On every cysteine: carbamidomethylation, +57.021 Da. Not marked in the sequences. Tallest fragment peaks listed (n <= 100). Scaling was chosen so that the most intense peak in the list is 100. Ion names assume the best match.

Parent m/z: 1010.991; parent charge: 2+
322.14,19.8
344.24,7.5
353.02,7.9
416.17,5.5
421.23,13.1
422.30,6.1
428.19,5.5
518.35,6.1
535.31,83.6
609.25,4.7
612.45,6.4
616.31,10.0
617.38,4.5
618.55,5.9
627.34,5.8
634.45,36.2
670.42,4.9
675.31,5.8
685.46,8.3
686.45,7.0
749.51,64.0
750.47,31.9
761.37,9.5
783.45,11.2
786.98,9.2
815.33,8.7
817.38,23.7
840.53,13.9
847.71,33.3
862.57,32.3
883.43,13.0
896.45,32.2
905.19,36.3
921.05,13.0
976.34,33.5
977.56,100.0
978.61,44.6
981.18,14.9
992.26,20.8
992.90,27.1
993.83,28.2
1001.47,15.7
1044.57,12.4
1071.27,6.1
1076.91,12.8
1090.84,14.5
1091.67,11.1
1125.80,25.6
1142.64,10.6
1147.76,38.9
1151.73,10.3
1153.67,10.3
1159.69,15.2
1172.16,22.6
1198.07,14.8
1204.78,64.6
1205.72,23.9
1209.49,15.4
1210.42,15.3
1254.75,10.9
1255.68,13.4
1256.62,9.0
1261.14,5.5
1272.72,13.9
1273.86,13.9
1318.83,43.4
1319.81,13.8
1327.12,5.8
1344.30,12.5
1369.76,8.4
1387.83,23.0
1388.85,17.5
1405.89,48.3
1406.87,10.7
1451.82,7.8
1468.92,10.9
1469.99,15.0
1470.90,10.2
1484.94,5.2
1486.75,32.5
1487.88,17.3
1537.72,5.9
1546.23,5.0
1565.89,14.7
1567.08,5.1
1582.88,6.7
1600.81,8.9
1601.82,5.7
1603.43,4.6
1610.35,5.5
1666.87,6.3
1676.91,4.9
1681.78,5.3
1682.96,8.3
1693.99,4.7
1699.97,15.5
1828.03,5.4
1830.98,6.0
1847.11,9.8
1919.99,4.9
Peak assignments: 322.14 -> y(2), 421.23 -> y(3), 428.19 -> a(4), 518.35 -> y(4)-NH3, 535.31 -> y(4), 616.31 -> b(5), 634.45 -> y(5), 675.31 -> a(6), 685.46 -> b(6)-H2O, 749.51 -> y(6), 750.47 -> y(6) iso1, 783.45 -> y(14)++, 817.38 -> b(7), 847.71 -> y(15)++, 862.57 -> y(7), 905.19 -> y(16)++, 977.56 -> y(8), 978.61 -> y(8) iso1, 1044.57 -> b(10), 1090.84 -> y(9), 1091.67 -> y(9) iso1, 1142.64 -> b(11)-NH3, 1147.76 -> y(10), 1159.69 -> b(11), 1204.78 -> y(11), 1205.72 -> y(11) iso1, 1254.75 -> b(12)-H2O, 1255.68 -> b(12)-NH3, 1256.62 -> b(12)-NH3 iso1, 1272.72 -> b(12), 1273.86 -> b(12) iso1, 1318.83 -> y(12), 1319.81 -> y(12) iso1, 1369.76 -> b(13)-H2O, 1387.83 -> b(13) or y(13)-H2O, 1405.89 -> y(13), 1406.87 -> y(13) iso1, 1486.75 -> b(14), 1487.88 -> b(14) iso1, 1565.89 -> y(14), 1567.08 -> y(14) iso1, 1582.88 -> b(15)-H2O, 1600.81 -> b(15), 1601.82 -> b(15) iso1, 1676.91 -> y(15)-NH3, 1681.78 -> b(16)-H2O, 1682.96 -> b(16)-NH3, 1693.99 -> y(15), 1699.97 -> b(16), 1847.11 -> b(17)
Sequences that fit:
#1 IVDQCSNGGLDLDVNVFR, probability 99%
PTMs: only the fixed ones | Bonds covered: 16 of 17 | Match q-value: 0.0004 | Order not shown by the fragments: I1-V2

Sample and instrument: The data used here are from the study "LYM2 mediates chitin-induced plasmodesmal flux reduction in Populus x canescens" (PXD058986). The sample derives from Populus tremula x Populus alba. Enzymatic digestion was performed using trypsin. Analysis was carried out on LTQ Orbitrap Velos. Low-resolution MS/MS; allow 0.5 m/z on fragment masses.